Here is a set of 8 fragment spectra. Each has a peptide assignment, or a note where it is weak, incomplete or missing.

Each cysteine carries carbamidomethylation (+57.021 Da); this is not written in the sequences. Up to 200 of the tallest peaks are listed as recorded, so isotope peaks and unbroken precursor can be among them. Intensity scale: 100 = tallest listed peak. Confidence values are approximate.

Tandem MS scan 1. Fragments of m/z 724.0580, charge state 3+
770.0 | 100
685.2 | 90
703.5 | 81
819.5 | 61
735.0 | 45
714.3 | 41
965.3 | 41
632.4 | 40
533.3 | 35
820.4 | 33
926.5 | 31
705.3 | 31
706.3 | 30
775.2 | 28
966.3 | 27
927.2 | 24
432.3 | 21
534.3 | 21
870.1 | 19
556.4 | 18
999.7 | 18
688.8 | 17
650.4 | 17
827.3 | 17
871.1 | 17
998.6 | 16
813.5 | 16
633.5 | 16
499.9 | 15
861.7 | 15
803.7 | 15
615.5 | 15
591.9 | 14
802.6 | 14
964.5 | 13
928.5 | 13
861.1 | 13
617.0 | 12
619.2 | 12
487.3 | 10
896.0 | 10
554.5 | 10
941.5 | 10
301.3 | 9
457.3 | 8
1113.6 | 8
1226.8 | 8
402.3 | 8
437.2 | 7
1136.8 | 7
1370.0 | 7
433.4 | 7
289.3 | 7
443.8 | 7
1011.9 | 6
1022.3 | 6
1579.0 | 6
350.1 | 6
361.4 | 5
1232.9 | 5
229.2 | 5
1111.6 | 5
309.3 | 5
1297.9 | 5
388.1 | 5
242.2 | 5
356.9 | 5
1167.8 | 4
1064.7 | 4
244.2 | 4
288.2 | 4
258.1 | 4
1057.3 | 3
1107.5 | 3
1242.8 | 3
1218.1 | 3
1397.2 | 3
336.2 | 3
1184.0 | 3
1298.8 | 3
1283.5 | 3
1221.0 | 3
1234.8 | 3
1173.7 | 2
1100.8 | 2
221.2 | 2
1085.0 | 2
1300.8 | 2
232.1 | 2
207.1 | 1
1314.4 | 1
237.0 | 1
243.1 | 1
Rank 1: QDGRGTPSSLLVSAVPHHRR
Match confidence: 99%
Backbone bonds with an ion: 9 of 19
Fragment ions:
ion	m/z
b14(2+)	685.2
b15(2+)	735.0
y17-H2O(2+)	926.5
b19(2+)	998.6
b6	615.5
y18(2+)	964.5
y13(3+)	487.3
y8-H2O	941.5
b3	301.3
b4	457.3
b9(2+)	443.8
b4(2+)	229.2
b7(2+)	356.9
b2	244.2

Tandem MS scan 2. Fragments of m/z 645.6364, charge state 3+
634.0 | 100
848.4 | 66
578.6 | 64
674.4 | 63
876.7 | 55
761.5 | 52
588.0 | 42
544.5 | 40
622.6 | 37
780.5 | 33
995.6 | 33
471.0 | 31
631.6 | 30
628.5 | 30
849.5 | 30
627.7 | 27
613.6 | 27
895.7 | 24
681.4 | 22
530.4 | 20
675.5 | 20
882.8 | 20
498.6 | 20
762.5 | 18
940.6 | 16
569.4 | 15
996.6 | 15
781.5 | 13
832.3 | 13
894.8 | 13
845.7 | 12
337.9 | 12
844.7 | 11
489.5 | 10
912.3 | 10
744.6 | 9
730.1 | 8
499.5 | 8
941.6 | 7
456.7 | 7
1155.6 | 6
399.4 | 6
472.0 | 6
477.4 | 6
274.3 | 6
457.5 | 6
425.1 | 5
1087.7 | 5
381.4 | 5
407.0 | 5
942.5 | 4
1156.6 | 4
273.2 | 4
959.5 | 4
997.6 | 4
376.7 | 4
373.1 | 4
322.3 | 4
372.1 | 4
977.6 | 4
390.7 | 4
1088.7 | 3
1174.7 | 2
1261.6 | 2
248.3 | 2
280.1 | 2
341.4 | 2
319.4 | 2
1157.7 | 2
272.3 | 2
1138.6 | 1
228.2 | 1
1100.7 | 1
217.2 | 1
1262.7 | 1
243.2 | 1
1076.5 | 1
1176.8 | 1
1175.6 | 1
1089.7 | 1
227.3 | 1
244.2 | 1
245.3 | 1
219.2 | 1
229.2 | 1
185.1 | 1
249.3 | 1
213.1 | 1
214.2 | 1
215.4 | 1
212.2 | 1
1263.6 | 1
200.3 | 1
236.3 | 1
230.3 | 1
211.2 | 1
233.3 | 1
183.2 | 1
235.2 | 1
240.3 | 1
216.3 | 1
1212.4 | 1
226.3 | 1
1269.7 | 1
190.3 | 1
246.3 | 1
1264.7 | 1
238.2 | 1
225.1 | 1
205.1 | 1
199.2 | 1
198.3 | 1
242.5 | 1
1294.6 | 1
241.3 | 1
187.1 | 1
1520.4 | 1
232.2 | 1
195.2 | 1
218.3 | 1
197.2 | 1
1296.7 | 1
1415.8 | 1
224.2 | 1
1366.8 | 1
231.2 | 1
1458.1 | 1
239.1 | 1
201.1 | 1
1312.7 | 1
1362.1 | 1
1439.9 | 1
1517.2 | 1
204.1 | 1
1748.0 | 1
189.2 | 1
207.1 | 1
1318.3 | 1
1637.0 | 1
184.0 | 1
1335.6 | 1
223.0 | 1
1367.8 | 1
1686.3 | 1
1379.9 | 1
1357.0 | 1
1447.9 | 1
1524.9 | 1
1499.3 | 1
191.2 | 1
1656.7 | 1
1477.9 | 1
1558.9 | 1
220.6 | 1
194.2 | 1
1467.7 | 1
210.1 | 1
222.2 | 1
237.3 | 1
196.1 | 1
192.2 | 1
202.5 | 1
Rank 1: M[Oxidation]AVDIQYSYSSMAPSLR
Match confidence: 90%
Backbone bonds with an ion: 3 of 16
Fragment ions:
ion	m/z
y8	848.4
b10-H2O(2+)	578.6
y6 or b6	674.4
y7	761.5
b10(2+)	588.0
b9(2+)	544.5
b11-H2O(2+) or y11-H2O(2+)	622.6
y11(2+) or b11(2+)	631.6
y8 M+1	849.5
y7 M+1	762.5
y16(2+)	894.8
y6(2+) or b6(2+)	337.9
y7-NH3	744.6
y8(2+)	425.1
b9	1087.7
y7(2+)	381.4
b9 M+1	1088.7
b10	1174.7
b10 M+1	1175.6

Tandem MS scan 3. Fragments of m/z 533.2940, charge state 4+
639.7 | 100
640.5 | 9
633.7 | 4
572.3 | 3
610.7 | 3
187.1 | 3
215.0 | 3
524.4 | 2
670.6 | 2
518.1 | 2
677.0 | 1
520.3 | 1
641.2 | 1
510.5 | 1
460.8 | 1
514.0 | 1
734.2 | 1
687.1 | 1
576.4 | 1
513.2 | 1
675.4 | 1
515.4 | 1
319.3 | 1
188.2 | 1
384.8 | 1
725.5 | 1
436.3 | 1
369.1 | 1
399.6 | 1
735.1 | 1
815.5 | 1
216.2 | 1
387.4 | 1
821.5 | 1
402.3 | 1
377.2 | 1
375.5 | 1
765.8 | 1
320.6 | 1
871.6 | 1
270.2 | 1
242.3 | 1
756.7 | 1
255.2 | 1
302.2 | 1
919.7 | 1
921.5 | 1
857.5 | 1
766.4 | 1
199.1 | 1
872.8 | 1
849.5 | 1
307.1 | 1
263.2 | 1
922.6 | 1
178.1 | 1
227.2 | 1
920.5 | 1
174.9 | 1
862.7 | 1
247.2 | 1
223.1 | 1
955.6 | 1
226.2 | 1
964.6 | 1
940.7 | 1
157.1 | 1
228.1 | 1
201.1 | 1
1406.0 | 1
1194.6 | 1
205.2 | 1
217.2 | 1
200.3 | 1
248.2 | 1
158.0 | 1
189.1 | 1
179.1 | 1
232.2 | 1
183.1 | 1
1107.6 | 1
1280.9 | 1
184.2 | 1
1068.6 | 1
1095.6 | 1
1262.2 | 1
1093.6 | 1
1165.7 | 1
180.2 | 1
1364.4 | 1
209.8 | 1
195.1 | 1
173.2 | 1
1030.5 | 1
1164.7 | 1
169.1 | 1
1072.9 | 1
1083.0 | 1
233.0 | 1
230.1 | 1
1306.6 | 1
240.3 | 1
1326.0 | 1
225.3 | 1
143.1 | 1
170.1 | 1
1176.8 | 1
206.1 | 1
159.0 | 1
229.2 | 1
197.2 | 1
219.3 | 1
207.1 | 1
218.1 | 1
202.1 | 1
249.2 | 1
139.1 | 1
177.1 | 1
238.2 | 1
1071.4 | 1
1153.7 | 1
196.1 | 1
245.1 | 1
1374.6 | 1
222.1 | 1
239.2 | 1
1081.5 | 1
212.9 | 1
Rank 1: unidentified

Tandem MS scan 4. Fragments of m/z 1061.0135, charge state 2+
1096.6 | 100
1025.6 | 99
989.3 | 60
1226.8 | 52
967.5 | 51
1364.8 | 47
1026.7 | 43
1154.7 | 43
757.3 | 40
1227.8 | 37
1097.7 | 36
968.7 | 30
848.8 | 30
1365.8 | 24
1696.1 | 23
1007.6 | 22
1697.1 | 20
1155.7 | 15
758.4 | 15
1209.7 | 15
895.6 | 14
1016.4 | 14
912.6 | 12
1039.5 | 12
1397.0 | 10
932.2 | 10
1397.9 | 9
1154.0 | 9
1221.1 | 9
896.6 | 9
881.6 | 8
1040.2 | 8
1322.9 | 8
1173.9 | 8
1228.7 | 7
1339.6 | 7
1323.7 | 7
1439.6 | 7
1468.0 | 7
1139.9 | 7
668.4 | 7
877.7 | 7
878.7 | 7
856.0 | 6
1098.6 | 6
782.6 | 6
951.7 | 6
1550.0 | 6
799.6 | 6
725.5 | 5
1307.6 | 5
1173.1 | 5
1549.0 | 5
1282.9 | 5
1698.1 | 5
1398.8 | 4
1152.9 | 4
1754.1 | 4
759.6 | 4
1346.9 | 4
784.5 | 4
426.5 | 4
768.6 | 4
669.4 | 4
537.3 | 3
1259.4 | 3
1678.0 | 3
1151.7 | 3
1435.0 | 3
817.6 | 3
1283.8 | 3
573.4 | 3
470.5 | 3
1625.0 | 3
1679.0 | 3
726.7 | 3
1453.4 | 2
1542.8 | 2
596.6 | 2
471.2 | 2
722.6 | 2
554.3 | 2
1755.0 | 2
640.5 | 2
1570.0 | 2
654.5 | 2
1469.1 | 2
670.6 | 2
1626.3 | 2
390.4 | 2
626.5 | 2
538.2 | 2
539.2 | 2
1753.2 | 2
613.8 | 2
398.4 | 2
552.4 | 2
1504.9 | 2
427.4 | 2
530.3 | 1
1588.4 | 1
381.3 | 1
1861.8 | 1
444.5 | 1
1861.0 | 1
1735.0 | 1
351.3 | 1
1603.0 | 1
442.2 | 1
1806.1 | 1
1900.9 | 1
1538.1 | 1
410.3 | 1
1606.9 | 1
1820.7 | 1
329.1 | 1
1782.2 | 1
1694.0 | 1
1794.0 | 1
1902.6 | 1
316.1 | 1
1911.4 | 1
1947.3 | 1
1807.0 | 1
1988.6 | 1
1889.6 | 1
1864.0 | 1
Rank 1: GEPGSDGIPGSAGEKGEPGLPGR
Match confidence: 90%
Backbone bonds with an ion: 5 of 22
Fragment ions:
ion	m/z
y11	1096.6
b12	1025.6
b12 M+1	1026.7
y11 M+1	1097.7
b12-H2O	1007.6
y10	1039.5
b16	1397.0
b16 M+1	1397.9
b15	1339.6
y7	725.5
y6	596.6

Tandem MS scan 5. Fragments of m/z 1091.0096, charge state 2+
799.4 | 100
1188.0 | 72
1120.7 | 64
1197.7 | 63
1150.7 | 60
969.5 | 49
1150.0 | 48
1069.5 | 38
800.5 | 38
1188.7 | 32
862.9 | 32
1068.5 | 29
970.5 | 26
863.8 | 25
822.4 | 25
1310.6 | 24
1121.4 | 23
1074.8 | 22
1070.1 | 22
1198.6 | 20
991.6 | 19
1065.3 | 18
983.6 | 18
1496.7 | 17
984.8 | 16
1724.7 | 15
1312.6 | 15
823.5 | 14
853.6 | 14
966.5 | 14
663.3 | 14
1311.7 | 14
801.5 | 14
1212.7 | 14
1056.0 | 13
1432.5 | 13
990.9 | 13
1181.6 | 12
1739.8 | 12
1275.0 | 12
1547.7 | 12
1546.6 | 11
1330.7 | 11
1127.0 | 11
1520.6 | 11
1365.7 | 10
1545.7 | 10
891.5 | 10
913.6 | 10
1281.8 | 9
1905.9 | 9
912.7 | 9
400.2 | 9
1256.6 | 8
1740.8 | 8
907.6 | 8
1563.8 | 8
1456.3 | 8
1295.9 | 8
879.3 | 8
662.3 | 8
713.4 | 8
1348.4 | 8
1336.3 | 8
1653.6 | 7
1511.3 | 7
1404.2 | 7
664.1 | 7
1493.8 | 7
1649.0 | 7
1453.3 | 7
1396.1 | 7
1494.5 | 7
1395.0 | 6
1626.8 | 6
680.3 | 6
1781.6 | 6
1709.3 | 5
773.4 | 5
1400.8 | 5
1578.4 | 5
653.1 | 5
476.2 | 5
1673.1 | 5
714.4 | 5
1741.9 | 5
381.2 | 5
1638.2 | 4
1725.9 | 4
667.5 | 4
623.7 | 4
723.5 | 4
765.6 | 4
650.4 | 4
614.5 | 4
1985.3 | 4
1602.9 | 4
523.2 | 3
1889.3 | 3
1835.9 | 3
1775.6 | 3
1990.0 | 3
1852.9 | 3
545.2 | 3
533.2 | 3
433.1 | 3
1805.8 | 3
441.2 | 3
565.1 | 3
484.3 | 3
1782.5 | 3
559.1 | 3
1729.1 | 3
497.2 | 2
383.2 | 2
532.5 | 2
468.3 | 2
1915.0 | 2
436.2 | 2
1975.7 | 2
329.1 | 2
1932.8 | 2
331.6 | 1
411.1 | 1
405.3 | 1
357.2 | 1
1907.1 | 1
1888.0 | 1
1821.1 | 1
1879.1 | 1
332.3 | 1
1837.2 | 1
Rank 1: SIAGIDQWLEVFCEQEEK
Match confidence: 99%
Backbone bonds with an ion: 12 of 17
Fragment ions:
ion	m/z
y9	1197.7
y7	969.5
y8	1068.5
y7 M+1	970.5
y6	822.4
y10	1310.6
y9 M+1	1198.6
y11	1496.7
y6 M+1	823.5
b8-H2O	853.6
b9-H2O	966.5
y10 M+1	1311.7
b11	1212.7
y13	1739.8
b16	1905.9
y13 M+1	1740.8
y5	662.3
b7-H2O	667.5
y14-NH3	1835.9
y14	1852.9
y4	533.2
y3	405.3
b16-H2O	1888.0

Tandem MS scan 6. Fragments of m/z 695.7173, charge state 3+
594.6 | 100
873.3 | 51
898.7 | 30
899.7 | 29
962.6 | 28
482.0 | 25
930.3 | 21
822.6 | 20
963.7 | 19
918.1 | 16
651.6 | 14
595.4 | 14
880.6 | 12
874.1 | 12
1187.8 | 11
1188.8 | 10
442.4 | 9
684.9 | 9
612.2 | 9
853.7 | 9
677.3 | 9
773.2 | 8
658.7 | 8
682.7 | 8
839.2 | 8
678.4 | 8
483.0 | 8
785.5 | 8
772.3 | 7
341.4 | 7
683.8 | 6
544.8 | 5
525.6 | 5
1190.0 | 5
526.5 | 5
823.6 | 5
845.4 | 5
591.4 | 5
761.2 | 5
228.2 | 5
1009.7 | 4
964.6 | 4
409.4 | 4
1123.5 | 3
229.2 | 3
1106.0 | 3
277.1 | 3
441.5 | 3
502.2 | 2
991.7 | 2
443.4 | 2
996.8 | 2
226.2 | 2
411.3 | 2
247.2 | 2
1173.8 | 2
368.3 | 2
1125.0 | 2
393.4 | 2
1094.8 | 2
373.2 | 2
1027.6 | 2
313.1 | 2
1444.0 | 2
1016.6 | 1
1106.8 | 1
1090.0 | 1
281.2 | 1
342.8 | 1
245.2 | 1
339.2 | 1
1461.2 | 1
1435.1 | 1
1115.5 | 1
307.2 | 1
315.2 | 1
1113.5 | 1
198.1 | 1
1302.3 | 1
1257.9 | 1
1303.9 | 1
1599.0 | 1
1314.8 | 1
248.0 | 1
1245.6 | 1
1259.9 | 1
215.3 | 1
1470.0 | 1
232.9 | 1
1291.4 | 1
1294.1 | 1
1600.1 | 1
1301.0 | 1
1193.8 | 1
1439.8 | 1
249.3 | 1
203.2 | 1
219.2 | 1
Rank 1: LLKGEMLLNGDKQEVEIR
Match confidence: 90%
Backbone bonds with an ion: 3 of 17
Fragment ions:
ion	m/z
y10(2+)	594.6
b8	898.7
y16(2+)	930.3
b8-H2O	880.6
y10	1187.8
y10 M+1	1188.8
y13(2+)	773.2

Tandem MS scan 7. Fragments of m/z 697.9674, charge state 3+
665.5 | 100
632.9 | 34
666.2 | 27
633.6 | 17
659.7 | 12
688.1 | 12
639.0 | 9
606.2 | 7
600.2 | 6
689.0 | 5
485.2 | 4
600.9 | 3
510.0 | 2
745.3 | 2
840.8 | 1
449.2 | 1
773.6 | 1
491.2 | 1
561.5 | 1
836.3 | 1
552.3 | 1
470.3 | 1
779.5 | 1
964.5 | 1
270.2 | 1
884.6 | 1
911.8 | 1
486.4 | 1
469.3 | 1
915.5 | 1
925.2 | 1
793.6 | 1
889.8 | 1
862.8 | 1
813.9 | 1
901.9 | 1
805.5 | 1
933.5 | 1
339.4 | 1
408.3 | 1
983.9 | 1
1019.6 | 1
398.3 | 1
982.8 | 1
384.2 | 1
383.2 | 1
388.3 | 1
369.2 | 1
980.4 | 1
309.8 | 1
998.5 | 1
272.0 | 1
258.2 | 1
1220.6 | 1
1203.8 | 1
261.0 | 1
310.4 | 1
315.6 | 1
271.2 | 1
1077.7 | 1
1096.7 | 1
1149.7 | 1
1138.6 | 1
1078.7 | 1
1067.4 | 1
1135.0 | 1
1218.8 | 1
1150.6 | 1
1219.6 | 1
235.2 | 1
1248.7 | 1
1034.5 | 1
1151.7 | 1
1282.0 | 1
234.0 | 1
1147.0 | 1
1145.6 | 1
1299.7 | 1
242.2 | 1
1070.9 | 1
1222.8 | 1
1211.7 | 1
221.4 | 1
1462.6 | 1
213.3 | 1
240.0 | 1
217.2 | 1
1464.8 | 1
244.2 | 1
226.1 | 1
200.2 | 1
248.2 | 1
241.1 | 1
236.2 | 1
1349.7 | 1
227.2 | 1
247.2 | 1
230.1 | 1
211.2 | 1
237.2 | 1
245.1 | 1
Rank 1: KEYMDACGEASGQSFQQR
Match confidence: 60%
Fragment ions:
ion	m/z
y5	665.5

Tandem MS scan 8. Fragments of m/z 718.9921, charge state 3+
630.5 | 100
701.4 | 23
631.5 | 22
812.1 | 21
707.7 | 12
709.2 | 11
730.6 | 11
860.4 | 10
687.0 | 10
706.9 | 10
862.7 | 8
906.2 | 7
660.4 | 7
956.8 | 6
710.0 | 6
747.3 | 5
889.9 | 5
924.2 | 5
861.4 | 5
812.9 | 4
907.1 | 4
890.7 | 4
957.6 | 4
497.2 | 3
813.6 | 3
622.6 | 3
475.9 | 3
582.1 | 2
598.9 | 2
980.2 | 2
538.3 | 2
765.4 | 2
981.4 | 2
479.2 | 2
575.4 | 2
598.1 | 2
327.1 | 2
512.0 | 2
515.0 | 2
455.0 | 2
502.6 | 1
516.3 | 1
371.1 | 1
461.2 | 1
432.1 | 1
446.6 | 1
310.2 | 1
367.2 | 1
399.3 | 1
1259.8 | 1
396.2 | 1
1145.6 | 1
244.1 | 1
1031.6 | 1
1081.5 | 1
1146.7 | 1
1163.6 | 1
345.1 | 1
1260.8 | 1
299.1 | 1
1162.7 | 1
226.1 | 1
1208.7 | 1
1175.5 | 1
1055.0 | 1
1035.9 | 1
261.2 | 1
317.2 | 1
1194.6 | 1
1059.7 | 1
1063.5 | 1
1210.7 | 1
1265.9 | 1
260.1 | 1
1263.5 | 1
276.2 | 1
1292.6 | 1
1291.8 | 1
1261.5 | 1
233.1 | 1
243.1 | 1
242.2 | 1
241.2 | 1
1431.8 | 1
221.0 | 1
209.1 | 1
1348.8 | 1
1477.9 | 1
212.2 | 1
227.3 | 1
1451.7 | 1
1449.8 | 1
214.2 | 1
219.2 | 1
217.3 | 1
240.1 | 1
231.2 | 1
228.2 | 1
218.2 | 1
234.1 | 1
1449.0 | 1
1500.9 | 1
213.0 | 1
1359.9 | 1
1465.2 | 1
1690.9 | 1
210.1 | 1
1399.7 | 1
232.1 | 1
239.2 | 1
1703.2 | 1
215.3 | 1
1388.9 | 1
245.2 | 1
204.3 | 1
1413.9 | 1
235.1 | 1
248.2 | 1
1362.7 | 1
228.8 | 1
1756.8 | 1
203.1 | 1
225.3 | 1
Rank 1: M[Oxidation]PNDDFCPGLTIKAM[Oxidation]GAER
Match confidence: 85%
Backbone bonds with an ion: 2 of 18
Fragment ions:
ion	m/z
y12(2+)	630.5
y13-H2O(2+)	701.4
b15(2+)	862.7
y16-H2O(2+)	889.9

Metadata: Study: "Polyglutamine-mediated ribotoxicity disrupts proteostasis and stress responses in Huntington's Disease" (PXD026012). The study covers Homo sapiens and Mus musculus. The digest was prepared with trypsin. Fragment m/z values are accurate only to about 0.5.